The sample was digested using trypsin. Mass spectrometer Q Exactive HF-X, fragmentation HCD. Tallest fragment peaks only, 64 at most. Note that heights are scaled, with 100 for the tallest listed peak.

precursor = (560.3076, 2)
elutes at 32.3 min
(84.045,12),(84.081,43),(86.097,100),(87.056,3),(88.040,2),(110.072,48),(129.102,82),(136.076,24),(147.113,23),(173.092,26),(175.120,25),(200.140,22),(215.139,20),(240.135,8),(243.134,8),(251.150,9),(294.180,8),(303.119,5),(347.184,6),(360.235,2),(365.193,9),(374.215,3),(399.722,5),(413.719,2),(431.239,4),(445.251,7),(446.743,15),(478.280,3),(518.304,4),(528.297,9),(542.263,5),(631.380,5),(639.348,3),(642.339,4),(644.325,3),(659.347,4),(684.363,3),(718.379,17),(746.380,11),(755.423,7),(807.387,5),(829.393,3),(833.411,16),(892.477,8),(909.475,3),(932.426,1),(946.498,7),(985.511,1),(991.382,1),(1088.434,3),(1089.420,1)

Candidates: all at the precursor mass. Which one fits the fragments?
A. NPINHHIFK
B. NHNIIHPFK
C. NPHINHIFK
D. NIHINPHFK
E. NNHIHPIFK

NIHINPHFK (D). The counts of b and y ions that match are 3 for A, 5 for B, 3 for C, 11 for D and 3 for E.

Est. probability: 99%
Explained peaks:
147.113  y1
294.180  y2
431.239  y3
528.297  y4
642.339  y5
755.423  y6
892.477  y7
446.743  y7 2+
365.193  b3
478.280  b4
413.719  b7 2+
129.102  y1-H2O
347.184  b3-H2O
87.056  a1
200.140  a2
251.150  internal IH
84.081  Imm-K-NH3
86.097  Imm-L/I
110.072  Imm-H
Likely also present: TALSSVDAAQR (2+, m/z 559.79): b2 173.092, y1 175.120, y3 374.215, y4 445.251, y6 659.347, y7 746.380, y8 833.411, y9 946.498